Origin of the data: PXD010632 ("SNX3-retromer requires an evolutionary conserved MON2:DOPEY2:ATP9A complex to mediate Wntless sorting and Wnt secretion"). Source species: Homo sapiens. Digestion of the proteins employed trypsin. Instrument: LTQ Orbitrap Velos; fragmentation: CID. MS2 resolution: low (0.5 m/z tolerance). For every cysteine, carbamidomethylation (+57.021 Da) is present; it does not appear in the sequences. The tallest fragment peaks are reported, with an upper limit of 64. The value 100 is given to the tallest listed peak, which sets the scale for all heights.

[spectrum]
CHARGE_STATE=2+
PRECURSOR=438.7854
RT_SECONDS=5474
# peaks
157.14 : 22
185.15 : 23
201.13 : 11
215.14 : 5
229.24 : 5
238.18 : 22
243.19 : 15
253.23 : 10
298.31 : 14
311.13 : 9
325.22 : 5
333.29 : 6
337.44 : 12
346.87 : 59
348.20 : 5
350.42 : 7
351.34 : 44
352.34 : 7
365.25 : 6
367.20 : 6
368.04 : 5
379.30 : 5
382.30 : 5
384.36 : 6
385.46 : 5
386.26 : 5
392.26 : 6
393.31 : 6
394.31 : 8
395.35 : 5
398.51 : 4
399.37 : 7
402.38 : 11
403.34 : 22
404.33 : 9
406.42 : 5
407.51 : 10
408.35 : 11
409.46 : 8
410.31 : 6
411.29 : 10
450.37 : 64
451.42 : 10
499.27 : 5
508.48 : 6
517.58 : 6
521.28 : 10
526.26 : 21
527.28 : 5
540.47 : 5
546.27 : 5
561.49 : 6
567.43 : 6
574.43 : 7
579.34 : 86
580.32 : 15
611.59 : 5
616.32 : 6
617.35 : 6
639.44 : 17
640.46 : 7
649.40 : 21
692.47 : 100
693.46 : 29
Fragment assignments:
y2 +GR(+6)	238.18
y3 +L	351.34
y4 +V	450.37
y5 +E	579.34
y6 +L	692.47
y6²⁺	346.87
y7²⁺ +L	403.34
b2 +AL	185.15
b3 +L	298.31
b5 +EV	526.26
b6 +L	639.44
y3-H2O	333.29
a2	157.14
y3 iso1	352.34
y4 iso1	451.42
b5 iso1	527.28
y5 iso1	580.32
b6 iso1	640.46
y6 iso1	693.46
Shortlist:
1. ALLEVLGR(+6) | 99%
Elemental formula: C33[13C]6H71N11O11; Monoisotopic mass: 875.5536 Da; Mass error: +3.0 ppm; Matched intensity: 64%; Bond coverage: 6 of 7; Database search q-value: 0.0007; Protein match: Hydroxyacylglutathione hydrolase, mitochondrial (HAGH, Q16775); Protein's organism: Homo sapiens; Stretches of unproven order: G7-R8